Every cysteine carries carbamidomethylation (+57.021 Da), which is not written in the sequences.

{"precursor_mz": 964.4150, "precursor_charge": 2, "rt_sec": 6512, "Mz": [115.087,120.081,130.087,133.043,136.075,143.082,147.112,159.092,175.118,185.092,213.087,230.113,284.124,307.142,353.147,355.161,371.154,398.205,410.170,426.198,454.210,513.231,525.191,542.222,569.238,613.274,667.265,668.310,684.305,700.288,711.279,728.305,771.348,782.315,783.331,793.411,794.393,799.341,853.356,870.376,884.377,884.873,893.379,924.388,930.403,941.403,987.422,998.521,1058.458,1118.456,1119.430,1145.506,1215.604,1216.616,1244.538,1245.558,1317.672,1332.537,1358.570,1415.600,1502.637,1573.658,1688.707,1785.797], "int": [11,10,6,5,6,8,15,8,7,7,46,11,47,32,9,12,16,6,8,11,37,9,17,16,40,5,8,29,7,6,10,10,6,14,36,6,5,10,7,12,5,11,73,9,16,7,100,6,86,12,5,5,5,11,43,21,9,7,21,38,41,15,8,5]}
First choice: AAPDASGNWAGFDVDFCK
Confidence in the match: 99%
Mods: only the fixed ones
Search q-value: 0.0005
Observed mass: 1926.815 Da
Peak assignments: 147.112 y1, 307.142 y2, 454.210 y3, 569.238 y4, 668.310 y5, 783.331 y6, 930.403 y7, 987.422 y8, 1058.458 y9, 1244.538 y10, 1358.570 y11, 1415.600 y12, 1502.637 y13, 1573.658 y14, 1688.707 y15, 893.379 y16^2, 143.082 b2, 355.161 b4, 426.198 b5, 513.231 b6, 684.305 b8, 870.376 b9, 941.403 b10, 1145.506 b12, 130.087 y1-NH3, 884.377 y16-H2O^2, 884.873 y16-NH3^2, 667.265 b8-NH3, 853.356 b9-NH3, 924.388 b10-NH3, 115.087 a2, 398.205 a5, 185.092 internal PD-CO, 213.087 internal PD, 284.124 internal APD, 371.154 internal PDAS, 542.222 internal PDASGN, 120.081 immonium F, 133.043 immonium C(cam), 159.092 immonium W

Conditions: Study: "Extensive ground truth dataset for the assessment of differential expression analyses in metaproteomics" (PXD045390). enzyme=trypsin. Instrument: Orbitrap Exploris 480 (fragmentation by HCD).